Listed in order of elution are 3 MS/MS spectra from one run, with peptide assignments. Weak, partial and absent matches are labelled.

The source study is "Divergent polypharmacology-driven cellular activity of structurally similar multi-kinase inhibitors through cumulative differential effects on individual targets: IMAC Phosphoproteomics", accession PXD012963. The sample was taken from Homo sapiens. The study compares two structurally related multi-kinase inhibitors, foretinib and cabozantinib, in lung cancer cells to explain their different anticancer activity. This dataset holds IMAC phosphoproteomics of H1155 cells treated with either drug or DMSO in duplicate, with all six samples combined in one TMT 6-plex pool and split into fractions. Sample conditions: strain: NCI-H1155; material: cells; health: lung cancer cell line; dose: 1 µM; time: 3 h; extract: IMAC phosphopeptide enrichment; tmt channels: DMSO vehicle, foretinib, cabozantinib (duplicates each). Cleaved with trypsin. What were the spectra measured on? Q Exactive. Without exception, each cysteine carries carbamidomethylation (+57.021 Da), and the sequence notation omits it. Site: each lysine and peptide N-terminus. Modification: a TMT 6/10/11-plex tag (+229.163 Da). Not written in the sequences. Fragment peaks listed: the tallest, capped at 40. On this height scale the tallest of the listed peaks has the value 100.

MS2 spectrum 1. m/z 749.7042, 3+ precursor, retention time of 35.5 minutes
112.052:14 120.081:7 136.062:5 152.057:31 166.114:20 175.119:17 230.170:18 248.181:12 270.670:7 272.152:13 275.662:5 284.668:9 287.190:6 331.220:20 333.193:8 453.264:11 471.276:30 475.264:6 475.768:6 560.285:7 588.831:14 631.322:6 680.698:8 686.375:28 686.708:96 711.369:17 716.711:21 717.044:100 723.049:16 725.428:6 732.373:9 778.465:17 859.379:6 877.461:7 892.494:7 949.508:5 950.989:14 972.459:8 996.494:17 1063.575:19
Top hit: GPSPPLNGNILSCS[Phospho]PDRR with an M+1 precursor
Confidence: strong
Close rivals: GPSPPLNGNILS[Phospho]CSPDRR with an M+1 precursor (very weak)
Same sequence; the site is what is uncertain.
Modifications: phosphorylation on S14
Peaks accounted for for the first candidate:
y2^2: 166.11
y1: 175.12
cleaved tag: 230.17
y4^2: 272.15
b1: 287.19
y2: 331.22
b3-18: 453.26
b3: 471.28
precursor-98^3: 716.71
precursor-98^3 iso1: 717.04
b6: 778.47
y7-98: 859.38
y8-98: 972.46
b9: 1063.58

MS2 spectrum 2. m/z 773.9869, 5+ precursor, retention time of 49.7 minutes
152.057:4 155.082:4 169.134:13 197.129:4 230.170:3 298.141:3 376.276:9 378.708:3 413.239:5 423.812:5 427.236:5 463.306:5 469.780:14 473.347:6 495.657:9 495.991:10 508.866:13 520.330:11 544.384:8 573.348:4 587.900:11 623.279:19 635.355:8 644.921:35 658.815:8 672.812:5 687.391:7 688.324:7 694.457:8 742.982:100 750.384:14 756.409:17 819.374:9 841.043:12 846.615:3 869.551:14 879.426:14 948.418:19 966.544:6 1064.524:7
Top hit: TLENS[Phospho]PISS[Phospho]CDTSDTEGPVPVNSAAVLKK with an M+2 precursor
Confidence: very weak
Close rivals: TLENS[Phospho]PISSCDTS[Phospho]DTEGPVPVNSAAVLKK with an M+2 precursor (very weak); TLENS[Phospho]PIS[Phospho]SCDTSDTEGPVPVNSAAVLKK with an M+2 precursor (very weak); TLENS[Phospho]PISSCDT[Phospho]SDTEGPVPVNSAAVLKK with an M+2 precursor (very weak)
Same sequence; the site is what is uncertain.
Peaks accounted for for the first candidate:
internal-GP: 155.08
internal-PV-28: 169.13
internal-PV: 197.13
cleaved tag: 230.17
y1: 376.28
y3^2: 423.81
y9^3: 463.31
y4^2: 473.35
y10^3: 495.66
y10^3 iso1: 495.99
y5^2: 508.87
y6^2: 544.38
b3: 573.35
y7^2: 587.90
y8^2: 644.92
b4: 687.39
y9^2: 694.46
y10^2: 742.98
b5-98: 756.41
y12^2: 841.04
y3: 846.62
y13^2: 869.55
b7-98: 966.54
b7: 1064.52

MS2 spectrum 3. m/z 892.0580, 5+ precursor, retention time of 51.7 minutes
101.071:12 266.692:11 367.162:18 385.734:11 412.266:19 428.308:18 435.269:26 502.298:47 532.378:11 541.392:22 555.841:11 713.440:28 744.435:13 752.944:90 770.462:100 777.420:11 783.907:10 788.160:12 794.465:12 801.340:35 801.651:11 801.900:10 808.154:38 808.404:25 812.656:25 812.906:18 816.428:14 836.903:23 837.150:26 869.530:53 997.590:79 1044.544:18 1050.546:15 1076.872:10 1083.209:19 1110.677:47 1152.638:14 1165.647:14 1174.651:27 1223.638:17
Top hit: VVLGDGVQLPPGDYSTT[Phospho]PGGTLFSTT[Phospho]PGGTRIIYDRK with an M+2 precursor
Confidence: weak
Close rivals: VVLGDGVQLPPGDYS[Phospho]TTPGGTLFSTT[Phospho]PGGTRIIYDRK with an M+2 precursor (very weak); VVLGDGVQLPPGDY[Phospho]STTPGGTLFSTT[Phospho]PGGTRIIYDRK with an M+2 precursor (very weak)
Same sequence; the site is what is uncertain.
Peaks accounted for for the first candidate:
Imm-Q: 101.07
y2^2: 266.69
internal-PPGD: 367.16
b2: 428.31
y11^3: 502.30
y2: 532.38
b3: 541.39
b5: 713.44
y11-17^2: 744.44
y11^2: 752.94
b6: 770.46
y12-98^2: 794.47
b7: 869.53
b8: 997.59
b9: 1110.68
y20-98^2: 1174.65
y20^2: 1223.64